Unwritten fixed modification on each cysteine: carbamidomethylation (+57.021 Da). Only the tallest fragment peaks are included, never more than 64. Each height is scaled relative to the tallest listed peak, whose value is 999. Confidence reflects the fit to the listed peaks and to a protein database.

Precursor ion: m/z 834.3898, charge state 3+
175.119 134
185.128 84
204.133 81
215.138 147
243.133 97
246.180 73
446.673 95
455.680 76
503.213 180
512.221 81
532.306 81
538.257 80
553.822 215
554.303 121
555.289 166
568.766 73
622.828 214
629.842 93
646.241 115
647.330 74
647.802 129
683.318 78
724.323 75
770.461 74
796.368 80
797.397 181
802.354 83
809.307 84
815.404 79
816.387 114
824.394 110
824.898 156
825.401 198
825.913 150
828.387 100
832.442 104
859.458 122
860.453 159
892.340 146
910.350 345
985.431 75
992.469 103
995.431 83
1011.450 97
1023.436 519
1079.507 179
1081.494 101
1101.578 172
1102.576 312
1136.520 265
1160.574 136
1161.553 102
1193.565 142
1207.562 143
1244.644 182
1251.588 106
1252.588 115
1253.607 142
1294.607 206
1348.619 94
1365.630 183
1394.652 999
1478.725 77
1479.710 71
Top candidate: RDDSGDYTIIATNSCGKDQASVK - 0.99
Molecular formula: C101H165N31O41S; Theoretical neutral mass: 2500.1500 Da; Error: -1.0 ppm; Explained intensity: 43%; Bond coverage: 13 of 22; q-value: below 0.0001; Observed mass: 2500.148 Da; Order not shown by the fragments: R1-D6, G16-K17, Q19-S21, V22-K23
Ions assigned: 185.128 = internal IA | 215.138 = internal TI | 246.180 = y2+ | 446.673 = b8-H2O++ | 455.680 = b8++ | 503.213 = b9-H2O++ | 512.221 = b9++ | 532.306 = y5+ | 568.766 = b10++ | 646.241 = b6+ | 647.330 = y6+ | 647.802 = y12++ | 683.318 = y13++ | 809.307 = b7+ | 828.387 = parent-H2O+++ | 832.442 = y8+ | 892.340 = b8-H2O+ | 910.350 = b8+ | 985.431 = b18++ | 992.469 = y9+ | 1023.436 = b9+ | 1079.507 = y10+ | 1136.520 = b10+ | 1193.565 = y11+ | 1207.562 = b11+ | 1294.607 = y12+ | 1348.619 = y13-NH3+ | 1365.630 = y13+ | 1478.725 = y14+

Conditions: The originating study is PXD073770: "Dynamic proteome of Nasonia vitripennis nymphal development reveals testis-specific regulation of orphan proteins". Taxon: Nasonia vitripennis. Digestion was done with trypsin. Instrument | Q Exactive HF.